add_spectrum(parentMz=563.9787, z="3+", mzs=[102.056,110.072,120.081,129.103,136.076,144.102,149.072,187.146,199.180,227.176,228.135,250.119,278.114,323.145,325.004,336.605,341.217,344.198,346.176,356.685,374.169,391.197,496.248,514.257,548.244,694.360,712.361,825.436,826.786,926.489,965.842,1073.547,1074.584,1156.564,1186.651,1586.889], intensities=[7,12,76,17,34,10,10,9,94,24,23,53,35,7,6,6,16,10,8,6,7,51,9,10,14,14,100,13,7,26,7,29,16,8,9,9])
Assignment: LLNYLFTLPTHTEK (0.99)
Mods: none; Molecular formula: C80H124N18O22; Calculated mass: 1688.9138 Da; Mass error: +0.3 ppm; Share of listed intensity explained: 83%; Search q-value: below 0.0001; From protein: Uncharacterized protein YydD (yydD, Q45598); Location: 174-187; Protein's organism: Bacillus subtilis; Observed mass: 1688.914 Da; Stretches of unproven order: P9-T10, H11-K14
Assignments:
E immonium	102.056
H immonium	110.072
F immonium	120.081
y(1)-H2O	129.103
Y immonium	136.076
a(2)	199.180
b(2)	227.176
int(LN)	228.135
int(NY-CO)	250.119
int(NY)	278.114
b(3)	341.217
y(6)^2	356.685
int(LNY)	391.197
y(4)-H2O	496.248
y(4)	514.257
y(6)-H2O	694.360
y(6)	712.361
y(7)	825.436
y(8)	926.489
y(9)	1073.547
y(10)	1186.651

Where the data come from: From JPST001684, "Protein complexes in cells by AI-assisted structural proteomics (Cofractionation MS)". Taxonomy: Bacillus subtilis subsp. subtilis str. 168. The sample: strain: 168. The protease used was trypsin. Instrument | Q Exactive.